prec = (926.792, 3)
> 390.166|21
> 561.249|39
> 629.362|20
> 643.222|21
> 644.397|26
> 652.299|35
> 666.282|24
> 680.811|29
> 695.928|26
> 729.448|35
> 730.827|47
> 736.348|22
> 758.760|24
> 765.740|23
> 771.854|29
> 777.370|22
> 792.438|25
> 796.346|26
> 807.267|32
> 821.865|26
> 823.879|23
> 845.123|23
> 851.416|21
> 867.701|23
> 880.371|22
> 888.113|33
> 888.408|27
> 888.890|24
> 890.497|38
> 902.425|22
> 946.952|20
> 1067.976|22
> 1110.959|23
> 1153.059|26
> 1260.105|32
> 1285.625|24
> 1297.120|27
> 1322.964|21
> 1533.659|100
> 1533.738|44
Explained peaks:
| m/z | ion |
|---|---|
| 644.397 | y6 |
| 890.497 | y8 +VM(ox) |
| 652.299 | b12 2+ |
| 1533.659 | b14 +DD |
| 823.879 | b15 2+ +I |
| 888.408 | b16 2+ +E |
| 1067.976 | b19 2+ +LVM(ox) |
| 1153.059 | b21 2+ +GL |
| 1260.105 | b23 2+ +VD |
Candidates:
  SVTWNSGALHYSDDIELVM(ox)GLVDLK - highly likely, 90%
Theoretical neutral mass: 2777.3582 Da | Explained intensity: 29% | Bonds covered: 8 of 24 | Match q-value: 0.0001 | Stretches of unproven order: S1-S12, V18-M19, G20-L21, V22-D23, L24-K25

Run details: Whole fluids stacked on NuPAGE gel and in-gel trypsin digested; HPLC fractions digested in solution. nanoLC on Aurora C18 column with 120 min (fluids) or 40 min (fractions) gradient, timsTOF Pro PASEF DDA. Proteolytic enzyme: trypsin. Source instrument: timsTOF Pro.